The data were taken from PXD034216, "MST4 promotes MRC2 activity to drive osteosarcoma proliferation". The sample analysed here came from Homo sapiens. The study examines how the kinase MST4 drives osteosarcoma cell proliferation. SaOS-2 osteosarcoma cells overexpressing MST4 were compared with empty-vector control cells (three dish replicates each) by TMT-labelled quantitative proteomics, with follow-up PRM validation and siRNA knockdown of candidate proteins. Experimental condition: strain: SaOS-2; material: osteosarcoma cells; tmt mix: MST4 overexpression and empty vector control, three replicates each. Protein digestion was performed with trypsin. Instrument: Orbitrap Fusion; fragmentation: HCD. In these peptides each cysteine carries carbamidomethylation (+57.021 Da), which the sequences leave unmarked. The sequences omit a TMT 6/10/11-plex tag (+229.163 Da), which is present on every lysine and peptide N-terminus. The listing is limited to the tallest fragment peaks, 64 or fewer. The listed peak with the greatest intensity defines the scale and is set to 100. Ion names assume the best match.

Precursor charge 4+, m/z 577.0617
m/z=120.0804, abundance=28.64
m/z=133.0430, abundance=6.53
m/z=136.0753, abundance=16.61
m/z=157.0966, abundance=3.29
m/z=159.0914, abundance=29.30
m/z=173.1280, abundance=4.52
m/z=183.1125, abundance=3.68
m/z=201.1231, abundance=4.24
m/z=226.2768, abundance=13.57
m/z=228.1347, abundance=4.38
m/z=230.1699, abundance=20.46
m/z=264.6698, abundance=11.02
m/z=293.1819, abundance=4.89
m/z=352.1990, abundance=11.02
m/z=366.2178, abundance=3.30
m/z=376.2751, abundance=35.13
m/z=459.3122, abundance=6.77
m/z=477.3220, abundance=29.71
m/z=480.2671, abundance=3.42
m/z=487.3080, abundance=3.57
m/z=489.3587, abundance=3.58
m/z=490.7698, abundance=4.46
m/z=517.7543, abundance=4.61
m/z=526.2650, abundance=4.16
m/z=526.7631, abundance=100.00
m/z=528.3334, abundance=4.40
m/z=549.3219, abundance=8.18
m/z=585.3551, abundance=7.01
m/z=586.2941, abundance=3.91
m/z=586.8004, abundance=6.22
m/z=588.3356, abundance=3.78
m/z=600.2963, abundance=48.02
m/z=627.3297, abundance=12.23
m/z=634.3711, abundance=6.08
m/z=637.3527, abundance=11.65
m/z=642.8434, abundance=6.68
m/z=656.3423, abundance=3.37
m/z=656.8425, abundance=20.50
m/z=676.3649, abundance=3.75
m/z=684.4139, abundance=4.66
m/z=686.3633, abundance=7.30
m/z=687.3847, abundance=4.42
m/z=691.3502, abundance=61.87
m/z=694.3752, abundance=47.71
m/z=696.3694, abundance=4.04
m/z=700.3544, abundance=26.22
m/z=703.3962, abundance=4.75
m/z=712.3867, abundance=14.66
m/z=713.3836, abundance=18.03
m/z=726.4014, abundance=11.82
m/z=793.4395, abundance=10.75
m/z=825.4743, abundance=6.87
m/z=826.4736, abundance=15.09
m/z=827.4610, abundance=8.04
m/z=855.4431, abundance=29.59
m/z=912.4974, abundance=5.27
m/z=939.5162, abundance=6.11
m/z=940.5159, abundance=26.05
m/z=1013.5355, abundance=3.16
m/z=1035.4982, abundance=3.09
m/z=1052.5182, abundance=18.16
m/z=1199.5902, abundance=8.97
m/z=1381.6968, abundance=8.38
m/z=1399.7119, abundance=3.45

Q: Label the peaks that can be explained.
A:
376.2751: y1
477.3220: y2
637.3527: y3
694.3752: y4
793.4395: y5
703.3962: b4
352.1990: b4++
1052.5182: b7
526.7631: b7++
1199.5902: b8
600.2963: b8++
656.8425: b9++
1399.7119: b10
700.3544: b10++
459.3122: y2-H2O
676.3649: y4-H2O
686.3633: b4-NH3
1035.4982: b7-NH3
517.7543: b7-H2O++
1381.6968: b10-H2O
691.3502: b10-H2O++
157.0966: int(VG)
173.1280: int(LS-CO)
183.1125: int(LS-H2O)
201.1231: int(LS)
120.0804: immonium F
133.0430: immonium C(cam)
230.1699: whole tag

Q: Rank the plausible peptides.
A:
- RTTDFSDFLSIVGCTK: high

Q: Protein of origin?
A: Cysteine and histidine-rich domain-containing protein 1 (CHORDC1, Q9UHD1), residues 46 to 61.